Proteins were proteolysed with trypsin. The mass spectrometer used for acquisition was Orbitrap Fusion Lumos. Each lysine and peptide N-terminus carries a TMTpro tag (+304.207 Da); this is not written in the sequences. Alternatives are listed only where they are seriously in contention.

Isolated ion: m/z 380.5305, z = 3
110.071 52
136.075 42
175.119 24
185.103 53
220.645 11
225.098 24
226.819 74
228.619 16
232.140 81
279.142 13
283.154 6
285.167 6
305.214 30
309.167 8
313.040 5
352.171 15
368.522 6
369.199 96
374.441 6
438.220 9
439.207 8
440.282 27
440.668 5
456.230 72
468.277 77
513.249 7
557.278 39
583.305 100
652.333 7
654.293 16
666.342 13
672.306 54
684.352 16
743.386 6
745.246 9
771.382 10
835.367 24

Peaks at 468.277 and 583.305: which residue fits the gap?
The residue matching the gap of 115.028 is aspartate (D), residue mass 115.027.

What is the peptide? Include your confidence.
{"YDTSHGR": 0.99}

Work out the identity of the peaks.
110.07 immonium H; 136.08 immonium Y; 175.12 y1; 185.10 y3 2+; 225.10 internal-SH; 228.62 y4 2+; 232.14 y2; 279.14 y5 2+; 305.21 intact tag; 352.17 y3-NH3; 369.20 y3; 438.22 y4-H2O; 439.21 y4-NH3; 440.28 a1; 456.23 y4; 468.28 b1; 557.28 y5; 583.31 b2; 654.29 y6-H2O; 666.34 b3-H2O; 672.31 y6; 684.35 b3; 743.39 a4; 771.38 b4

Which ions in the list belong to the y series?
y1, y2, y3, y4, y5 and y6.

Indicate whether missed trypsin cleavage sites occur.
None present.

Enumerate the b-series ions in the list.
b1, b2, b3 and b4.